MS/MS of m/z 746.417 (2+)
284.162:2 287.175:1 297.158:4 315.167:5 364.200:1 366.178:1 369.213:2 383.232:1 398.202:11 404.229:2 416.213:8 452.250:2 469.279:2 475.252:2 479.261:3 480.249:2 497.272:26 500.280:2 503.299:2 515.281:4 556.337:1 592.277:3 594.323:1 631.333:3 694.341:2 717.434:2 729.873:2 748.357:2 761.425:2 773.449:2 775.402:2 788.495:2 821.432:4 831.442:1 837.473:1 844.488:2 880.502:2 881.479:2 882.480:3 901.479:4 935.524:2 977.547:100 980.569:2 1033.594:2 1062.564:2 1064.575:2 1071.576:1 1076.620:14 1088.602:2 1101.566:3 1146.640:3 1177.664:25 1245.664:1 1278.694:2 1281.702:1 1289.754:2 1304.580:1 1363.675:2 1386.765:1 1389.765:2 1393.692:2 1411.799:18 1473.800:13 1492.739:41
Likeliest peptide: NSITVPYK[hydroxyisobutyryl]VWAK
Certainty: probable, 90%
Modifications: hydroxyisobutyrylation on K8
Chemical formula: C71H110N16O19
Theoretical neutral mass: 1490.8133 Da
Matched intensity: 58%
Backbone bonds with an ion: 7 of 11
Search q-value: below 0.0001
Precursor neutral mass: 1490.819 Da
Peak identities: 287.175: a_3; 297.158: b_3-H2O; 315.167: b_3; 398.202: b_4-H2O; 404.229: y_3; 416.213: b_4; 497.272: b_5-H2O; 503.299: y_4; 515.281: b_5; 594.323: b_6-H2O; 717.434: y_5; 775.402: b_7; 831.442: int PYK[hydroxyisobutyryl]VWA; 880.502: y_6; 977.547: y_7; 1071.576: b_9-NH3; 1076.620: y_8; 1088.602: b_9; 1177.664: y_9

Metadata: Organism: Mus musculus. Sample conditions: material: kidney. The protease used was trypsin. The mass spectrometer used for acquisition was timsTOF Pro. Note that fragments of known charge are reported as if singly charged.